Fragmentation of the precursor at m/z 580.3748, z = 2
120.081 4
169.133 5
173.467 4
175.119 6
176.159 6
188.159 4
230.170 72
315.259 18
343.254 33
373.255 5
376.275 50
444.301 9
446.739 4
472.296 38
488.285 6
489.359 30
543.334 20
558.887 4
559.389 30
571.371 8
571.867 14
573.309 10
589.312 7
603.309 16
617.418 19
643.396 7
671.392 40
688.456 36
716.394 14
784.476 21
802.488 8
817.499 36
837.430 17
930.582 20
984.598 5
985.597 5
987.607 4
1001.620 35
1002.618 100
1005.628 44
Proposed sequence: [+229.1629]-LDAAALK[+229.1629]
Confidence: 45%
Other possibilities: [+229.1629]-IEGVVGK[+229.1629], 15%
Measured neutral mass: 1158.735 Da
Fragment ions, assuming the first: 230.170 -> intact tag, 315.259 -> a1, 343.254 -> b1, 376.275 -> y1, 489.359 -> y2, 571.371 -> prec-H2O²⁺, 571.867 -> prec-NH3²⁺, 643.396 -> a5, 671.392 -> b5, 784.476 -> b6, 817.499 -> y6

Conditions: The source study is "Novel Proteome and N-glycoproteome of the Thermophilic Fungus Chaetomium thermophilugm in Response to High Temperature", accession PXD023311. The analysed material came from Thermochaetoides thermophila. Proteins were proteolysed with trypsin. Instrument used: Q Exactive Plus. Fragmentation used: HCD.